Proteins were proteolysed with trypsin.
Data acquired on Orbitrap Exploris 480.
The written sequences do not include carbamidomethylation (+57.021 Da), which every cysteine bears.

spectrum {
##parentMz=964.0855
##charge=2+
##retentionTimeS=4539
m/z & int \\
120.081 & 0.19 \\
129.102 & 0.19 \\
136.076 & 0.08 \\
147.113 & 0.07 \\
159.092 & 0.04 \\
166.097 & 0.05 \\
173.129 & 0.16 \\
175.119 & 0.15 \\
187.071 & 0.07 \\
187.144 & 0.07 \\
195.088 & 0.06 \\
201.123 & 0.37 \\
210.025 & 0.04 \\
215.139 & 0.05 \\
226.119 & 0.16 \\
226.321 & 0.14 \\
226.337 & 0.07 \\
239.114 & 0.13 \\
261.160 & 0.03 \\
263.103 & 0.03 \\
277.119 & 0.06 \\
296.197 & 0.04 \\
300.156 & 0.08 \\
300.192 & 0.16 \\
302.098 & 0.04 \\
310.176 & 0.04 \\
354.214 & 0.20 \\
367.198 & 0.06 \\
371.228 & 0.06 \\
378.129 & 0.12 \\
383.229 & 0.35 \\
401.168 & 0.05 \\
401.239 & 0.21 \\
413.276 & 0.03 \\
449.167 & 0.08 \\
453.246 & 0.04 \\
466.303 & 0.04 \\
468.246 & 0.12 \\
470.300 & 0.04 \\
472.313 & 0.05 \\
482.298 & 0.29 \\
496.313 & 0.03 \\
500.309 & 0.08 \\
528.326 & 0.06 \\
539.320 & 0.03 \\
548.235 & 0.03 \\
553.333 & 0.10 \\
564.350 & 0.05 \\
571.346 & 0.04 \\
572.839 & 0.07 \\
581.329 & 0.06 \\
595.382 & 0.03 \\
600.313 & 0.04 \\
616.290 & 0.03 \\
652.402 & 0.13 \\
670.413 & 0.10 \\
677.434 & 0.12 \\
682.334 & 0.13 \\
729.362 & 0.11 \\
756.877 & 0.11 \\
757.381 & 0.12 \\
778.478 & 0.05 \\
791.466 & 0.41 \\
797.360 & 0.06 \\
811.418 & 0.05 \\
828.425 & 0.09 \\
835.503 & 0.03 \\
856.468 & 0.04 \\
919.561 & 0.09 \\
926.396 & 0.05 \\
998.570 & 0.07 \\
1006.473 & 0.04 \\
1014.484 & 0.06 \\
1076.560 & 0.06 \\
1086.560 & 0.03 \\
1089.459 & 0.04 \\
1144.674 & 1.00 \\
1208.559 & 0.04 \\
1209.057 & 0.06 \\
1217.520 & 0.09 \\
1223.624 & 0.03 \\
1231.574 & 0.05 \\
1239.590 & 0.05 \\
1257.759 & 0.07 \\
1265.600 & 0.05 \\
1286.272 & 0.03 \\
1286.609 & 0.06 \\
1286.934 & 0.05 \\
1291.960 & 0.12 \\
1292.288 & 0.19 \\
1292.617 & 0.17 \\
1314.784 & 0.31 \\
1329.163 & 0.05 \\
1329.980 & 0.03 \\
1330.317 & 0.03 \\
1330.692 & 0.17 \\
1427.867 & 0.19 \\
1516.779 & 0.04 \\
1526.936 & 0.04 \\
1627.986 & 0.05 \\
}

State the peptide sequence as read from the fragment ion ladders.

At charge 2+, a precursor m/z of 964.0855 gives a neutral mass of 1926.156 Da.

y series read C-terminus first; origin at water plus a proton (19.018):
y1 147.113: +128.095 = K
y2 310.176: +163.063 = Y
y3 367.198: +57.022 = G
y4 468.246: +101.048 = T
y5 581.329: +113.083 = L/I
y7 791.466: +210.137 = possibly L/I + P
y8 919.561: +128.095 = K
y10 1144.674: +225.113 = possibly P + Q
y11 1257.759: +113.085 = L/I
y12 1314.784: +57.025 = G
y13 1427.867: +113.083 = L/I
y14 1526.936: +99.069 = V
y15 1627.986: +101.050 = T
Last y -> MH+ (whole peptide): 299.18 = possibly L/I + W

b ladder, starting at 1.007 for a proton, read from the N-terminus:
b2 201.123: +200.116 = possibly L/I + S, or T + V
b3 300.192: +99.069 = V
b4 401.239: +101.047 = T
b5 500.309: +99.070 = V
b7 670.413: +170.104 = possibly A + V, or G + L/I

From these steps alone: <gap 200.116>VTVLGL<gap 225.113>K<gap 210.137>LTGYK. L stands for leucine or isoleucine, which have the same mass.

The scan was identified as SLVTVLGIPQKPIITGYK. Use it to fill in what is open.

200.116 = SL (calculated 200.116)
225.113 = PQ (calculated 225.111)
210.137 = PI (calculated 210.137)
The whole peptide comes to 1926.155 Da, against 1926.156 measured.

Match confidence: very strong, 99%
Ions assigned:
| m/z | ion |
|---|---|
| 147.11 | y1 |
| 310.18 | y2 |
| 367.20 | y3 |
| 468.25 | y4 |
| 581.33 | y5 |
| 791.47 | y7 |
| 919.56 | y8 |
| 1144.67 | y10 |
| 572.84 | y10++ |
| 1257.76 | y11 |
| 1314.78 | y12 |
| 1427.87 | y13 |
| 1526.94 | y14 |
| 1627.99 | y15 |
| 201.12 | b2 |
| 300.19 | b3 |
| 401.24 | b4 |
| 500.31 | b5 |
| 670.41 | b7 |
| 129.10 | y1-H2O |
| 383.23 | b4-H2O |
| 482.30 | b5-H2O |
| 595.38 | b6-H2O |
| 652.40 | b7-H2O |
| 173.13 | a2 |
| 472.31 | a5 |
| 187.14 | internal-IT-CO |
| 215.14 | internal-IT |
| 226.12 | internal-PQ |
| 354.21 | internal-PQK |
| 371.23 | internal-TVLG |
| 413.28 | internal-LVTV |
| 564.35 | internal-PQKPI |
| 677.43 | internal-PQKPII |
| 136.08 | Imm-Y |